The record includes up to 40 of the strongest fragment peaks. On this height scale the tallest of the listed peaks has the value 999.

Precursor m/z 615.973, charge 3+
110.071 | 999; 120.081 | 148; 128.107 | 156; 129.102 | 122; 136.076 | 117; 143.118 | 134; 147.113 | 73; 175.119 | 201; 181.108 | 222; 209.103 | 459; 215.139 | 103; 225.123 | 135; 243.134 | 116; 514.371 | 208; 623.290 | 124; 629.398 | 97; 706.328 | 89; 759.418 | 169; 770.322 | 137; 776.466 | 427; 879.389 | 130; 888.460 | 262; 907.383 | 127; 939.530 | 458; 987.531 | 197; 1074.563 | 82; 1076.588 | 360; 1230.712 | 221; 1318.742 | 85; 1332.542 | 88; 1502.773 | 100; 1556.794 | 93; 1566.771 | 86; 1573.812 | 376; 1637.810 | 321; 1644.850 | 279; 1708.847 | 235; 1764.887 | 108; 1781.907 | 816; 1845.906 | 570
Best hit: HAAGTANM(ox)HYFDLLIR (confidence 0.99)
Monoisotopic mass: 1844.8992 Da | Intensity explained: 69% | Bond coverage: 10 of 15 | Observed mass: 1844.897 Da | Stretches of unproven order: G4-N7
Annotated peaks:
immonium H: 110.071
immonium F: 120.081
immonium Y: 136.076
y1: 175.119
a2: 181.108
b2: 209.103
y4: 514.371
b7: 623.290
y5: 629.398
b8-CH4SO: 706.328
b8: 770.322
y6: 776.466
a9: 879.389
b9: 907.383
y7: 939.530
y8: 1076.588
b12: 1332.542
y13-CH4SO: 1502.773
y13: 1566.771
y14-CH4SO: 1573.812
y14: 1637.810
y15-CH4SO: 1644.850
y15: 1708.847
parent: 1845.906

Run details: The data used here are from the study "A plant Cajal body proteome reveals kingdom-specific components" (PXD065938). Source species: Nicotiana benthamiana. Experimental condition: material: leaf nuclear fractions and isolated Cajal bodies; extract: fluorescence-activated sorted nuclei and particles, crosslink reversed; method: label-free, Orbitrap Exploris 480, top20 HCD; pooled peak list. Protein cleavage by trypsin. Processing: isotope clusters collapsed and converted to charge 1; other peaks left as measured.